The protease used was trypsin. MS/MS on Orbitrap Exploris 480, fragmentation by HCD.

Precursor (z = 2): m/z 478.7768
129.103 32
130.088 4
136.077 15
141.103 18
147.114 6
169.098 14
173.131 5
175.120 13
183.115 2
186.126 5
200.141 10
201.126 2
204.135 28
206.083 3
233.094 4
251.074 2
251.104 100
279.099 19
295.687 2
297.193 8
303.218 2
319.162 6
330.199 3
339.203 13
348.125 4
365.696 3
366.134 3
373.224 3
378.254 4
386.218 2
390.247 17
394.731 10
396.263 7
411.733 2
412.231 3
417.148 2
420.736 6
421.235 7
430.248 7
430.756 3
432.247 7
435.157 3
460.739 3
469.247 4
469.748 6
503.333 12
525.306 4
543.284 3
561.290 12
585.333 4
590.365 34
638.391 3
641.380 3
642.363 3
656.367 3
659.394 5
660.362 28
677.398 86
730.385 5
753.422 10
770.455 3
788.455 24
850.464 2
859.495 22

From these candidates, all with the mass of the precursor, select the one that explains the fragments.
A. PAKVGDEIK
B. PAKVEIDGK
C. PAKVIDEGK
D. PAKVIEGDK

B, sequence PAKVEIDGK. The counts of b and y ions that match are 10 for A, 16 for B, 12 for C and 12 for D.

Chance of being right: 99%
Marked peaks:
m/z 129.10: y1-H2O
m/z 130.09: y1-NH3
m/z 141.10: a2
m/z 147.11: y1
m/z 169.10: b2
m/z 186.13: y2-H2O
m/z 204.14: y2
m/z 297.19: b3
m/z 319.16: y3
m/z 378.25: b4-H2O
m/z 386.22: y7-NH3^2
m/z 394.73: y7^2
m/z 396.26: b4
m/z 430.25: y8^2
m/z 432.25: y4
m/z 525.31: b5
m/z 543.28: y5-H2O
m/z 561.29: y5
m/z 638.39: b6
m/z 660.36: y6
m/z 753.42: b7
m/z 788.46: y7
m/z 859.50: y8